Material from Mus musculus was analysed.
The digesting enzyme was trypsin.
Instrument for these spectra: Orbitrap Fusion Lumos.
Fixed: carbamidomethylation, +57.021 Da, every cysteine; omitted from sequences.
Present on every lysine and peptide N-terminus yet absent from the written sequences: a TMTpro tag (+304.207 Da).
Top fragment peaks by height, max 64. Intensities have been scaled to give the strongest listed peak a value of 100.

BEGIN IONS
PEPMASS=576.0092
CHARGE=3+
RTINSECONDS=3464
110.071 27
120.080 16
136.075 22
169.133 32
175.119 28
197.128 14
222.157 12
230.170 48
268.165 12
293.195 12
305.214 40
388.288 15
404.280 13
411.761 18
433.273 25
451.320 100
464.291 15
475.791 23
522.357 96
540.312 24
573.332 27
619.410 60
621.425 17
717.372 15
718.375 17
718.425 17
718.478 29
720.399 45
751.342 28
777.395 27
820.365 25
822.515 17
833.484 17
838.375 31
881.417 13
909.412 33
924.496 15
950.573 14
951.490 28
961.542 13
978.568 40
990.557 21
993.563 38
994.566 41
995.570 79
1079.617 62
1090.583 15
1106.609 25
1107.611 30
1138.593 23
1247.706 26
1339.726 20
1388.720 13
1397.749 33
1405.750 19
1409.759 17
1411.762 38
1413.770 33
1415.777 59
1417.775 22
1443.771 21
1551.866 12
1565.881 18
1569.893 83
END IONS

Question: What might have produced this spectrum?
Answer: {"REFIQEPAK": "99%"}

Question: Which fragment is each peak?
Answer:
120.080,imm F
305.214,intact tag
451.320,y1
522.357,y2
573.332,b2-NH3
619.410,y3
720.399,b3-NH3
833.484,b4-NH3
950.573,a5
961.542,b5-NH3
978.568,b5
1079.617,a6
1090.583,b6-NH3
1107.611,b6
1247.706,y8-H2O

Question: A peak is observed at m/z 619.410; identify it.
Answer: m/z 619.410, ion y3, the last 3 residues (PAK), charge 1+.

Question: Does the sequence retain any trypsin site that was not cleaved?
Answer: The enzyme failed to cut after R1, giving a count of 1.

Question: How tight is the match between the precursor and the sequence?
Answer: Compared with the calculated m/z (576.0096), the error amounts to -0.7 ppm.

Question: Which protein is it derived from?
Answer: Protein arginine N-methyltransferase 5 (Prmt5, Q8CIG8), residues 52 to 60.